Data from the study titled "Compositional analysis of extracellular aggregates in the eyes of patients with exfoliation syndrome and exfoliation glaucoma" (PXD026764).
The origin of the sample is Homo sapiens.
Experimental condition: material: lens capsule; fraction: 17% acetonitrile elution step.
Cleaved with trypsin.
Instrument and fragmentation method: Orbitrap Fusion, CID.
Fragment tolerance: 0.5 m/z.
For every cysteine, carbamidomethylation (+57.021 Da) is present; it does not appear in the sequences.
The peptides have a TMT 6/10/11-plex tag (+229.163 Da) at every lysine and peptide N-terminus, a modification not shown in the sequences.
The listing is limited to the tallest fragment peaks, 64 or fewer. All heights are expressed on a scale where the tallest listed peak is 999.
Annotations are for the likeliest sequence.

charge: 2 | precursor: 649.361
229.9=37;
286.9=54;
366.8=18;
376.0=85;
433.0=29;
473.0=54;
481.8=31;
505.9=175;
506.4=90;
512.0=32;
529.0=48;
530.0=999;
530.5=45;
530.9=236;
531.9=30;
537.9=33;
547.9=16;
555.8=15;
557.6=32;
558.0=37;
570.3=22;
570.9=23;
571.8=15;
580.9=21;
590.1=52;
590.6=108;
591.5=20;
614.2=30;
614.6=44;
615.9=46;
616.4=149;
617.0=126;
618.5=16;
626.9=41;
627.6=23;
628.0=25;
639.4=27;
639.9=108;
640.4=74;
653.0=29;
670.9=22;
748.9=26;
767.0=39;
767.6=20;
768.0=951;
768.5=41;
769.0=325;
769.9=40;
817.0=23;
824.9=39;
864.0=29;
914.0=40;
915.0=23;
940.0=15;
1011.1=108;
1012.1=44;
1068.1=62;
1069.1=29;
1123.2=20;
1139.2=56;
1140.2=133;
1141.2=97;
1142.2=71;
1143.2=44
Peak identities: 376.0 y1; 473.0 y2; 530.0 y3; 817.0 y6; 914.0 y7; 1011.1 y8; 505.9 y8++; 286.9 b1; 537.9 b4; 653.0 b5; 768.0 b6; 512.0 y3-H2O; 639.9 prec-H2O++; 915.0 y7 M+1; 1012.1 y8 M+1
Candidate peptides:
1. GPPGDDGPK: 90%
Chemical formula: C51[13C]8H94N12[15N]2O18 | Theoretical neutral mass: 1296.7080 Da | Intensity explained: 51% | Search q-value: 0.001 | Precursor neutral mass: 1296.707 Da | Order taken from the database: none